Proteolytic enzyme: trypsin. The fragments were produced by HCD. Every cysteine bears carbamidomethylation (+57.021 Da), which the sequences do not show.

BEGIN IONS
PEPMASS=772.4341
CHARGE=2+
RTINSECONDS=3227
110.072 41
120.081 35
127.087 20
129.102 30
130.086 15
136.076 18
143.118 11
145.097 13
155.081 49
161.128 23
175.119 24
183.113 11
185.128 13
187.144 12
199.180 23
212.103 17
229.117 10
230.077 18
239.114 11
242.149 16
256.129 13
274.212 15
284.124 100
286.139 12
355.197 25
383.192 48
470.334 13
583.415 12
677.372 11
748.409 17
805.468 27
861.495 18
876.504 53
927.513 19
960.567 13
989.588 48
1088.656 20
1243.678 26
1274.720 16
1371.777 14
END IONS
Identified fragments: 120.081 imm(F), 129.102 y1-H2O, 130.086 y1-NH3, 145.097 a2, 155.081 b2-H2O, 242.149 a3, 256.129 int(TPG), 284.124 int(PGE), 286.139 int(GEV), 383.192 int(PGEV), 805.468 y7, 876.504 y8, 989.588 y9, 1088.656 y10, 1274.720 y12, 1371.777 y13
ID: ATPGEVLANAFGLRK
Probability correct: 90%
Molecular formula: C69H114N20O20 | Calculated monoisotopic mass: 1542.8518 Da | Precursor mass error: +1.2 ppm | Intensity explained: 55% | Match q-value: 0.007 | Precursor neutral mass: 1542.854 Da | Order not shown by the fragments: A1-T2, G4-E5, N9-K15